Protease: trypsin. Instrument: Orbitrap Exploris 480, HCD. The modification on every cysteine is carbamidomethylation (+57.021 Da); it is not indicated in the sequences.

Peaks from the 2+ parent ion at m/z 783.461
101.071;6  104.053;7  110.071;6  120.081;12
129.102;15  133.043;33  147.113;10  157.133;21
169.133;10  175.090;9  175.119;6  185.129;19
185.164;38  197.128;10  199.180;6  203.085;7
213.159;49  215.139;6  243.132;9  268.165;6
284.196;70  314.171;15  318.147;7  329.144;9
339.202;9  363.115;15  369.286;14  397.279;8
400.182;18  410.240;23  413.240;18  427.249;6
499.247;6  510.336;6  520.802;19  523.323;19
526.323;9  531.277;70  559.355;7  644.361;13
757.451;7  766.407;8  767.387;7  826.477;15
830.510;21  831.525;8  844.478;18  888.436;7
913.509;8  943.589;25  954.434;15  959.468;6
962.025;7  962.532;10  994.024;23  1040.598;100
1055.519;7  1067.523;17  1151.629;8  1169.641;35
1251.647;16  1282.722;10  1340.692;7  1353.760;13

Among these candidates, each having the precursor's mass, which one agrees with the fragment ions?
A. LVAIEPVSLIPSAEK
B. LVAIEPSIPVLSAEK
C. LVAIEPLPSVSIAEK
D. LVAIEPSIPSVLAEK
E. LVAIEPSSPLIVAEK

A, that is, LVAIEPVSLIPSAEK.

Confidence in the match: 99%
Assigned peaks: 147.11: y1 | 531.28: y5 | 644.36: y6 | 757.45: y7 | 844.48: y8 | 1040.60: y10 | 520.80: y10^2 | 1169.64: y11 | 1282.72: y12 | 1353.76: y13 | 213.16: b2 | 284.20: b3 | 397.28: b4 | 526.32: b5 | 129.10: y1-H2O | 1151.63: y11-H2O | 185.16: a2 | 369.29: a4 | 157.13: AI-CO internal | 169.13: PV-CO internal | 185.13: AI internal | 197.13: PV internal | 215.14: IE-CO internal | 243.13: IE internal | 314.17: AIE internal | 413.24: VAIE internal
Apparently also in the isolation window: DVNAVLGYMEQQAK (2+, m/z 783.39): 329.14: b3 | 400.18: b4 | 499.25: b5 | 954.43: y8 | 1067.52: y9